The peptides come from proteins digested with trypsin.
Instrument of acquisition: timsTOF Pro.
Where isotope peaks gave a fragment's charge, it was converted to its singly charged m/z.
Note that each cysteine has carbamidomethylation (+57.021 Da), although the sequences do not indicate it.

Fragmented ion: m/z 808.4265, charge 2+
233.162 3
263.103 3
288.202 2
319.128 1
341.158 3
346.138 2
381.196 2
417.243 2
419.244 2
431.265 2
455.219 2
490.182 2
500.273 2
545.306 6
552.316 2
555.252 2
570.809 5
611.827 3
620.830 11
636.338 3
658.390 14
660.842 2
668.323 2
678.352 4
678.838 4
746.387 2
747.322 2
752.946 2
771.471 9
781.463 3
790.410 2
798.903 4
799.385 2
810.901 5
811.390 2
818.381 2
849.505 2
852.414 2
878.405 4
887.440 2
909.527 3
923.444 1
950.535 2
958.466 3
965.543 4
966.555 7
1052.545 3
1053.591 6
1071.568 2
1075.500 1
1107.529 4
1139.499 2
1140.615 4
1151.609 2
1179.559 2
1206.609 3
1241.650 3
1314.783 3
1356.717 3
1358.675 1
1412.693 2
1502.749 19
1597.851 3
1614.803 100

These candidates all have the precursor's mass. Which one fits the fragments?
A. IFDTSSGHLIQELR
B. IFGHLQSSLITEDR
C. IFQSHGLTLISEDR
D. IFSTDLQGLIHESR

A, sequence IFDTSSGHLIQELR.

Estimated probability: 99%
Fragment matches:
1502.749 → y13
658.390 → y5
620.830 → y11++
771.471 → y6
545.306 → y4
678.352 → y12++
965.543 → y8
958.466 → b9
233.162 → a2
611.827 → y11-H2O++
417.243 → y3
288.202 → y2
1071.568 → b10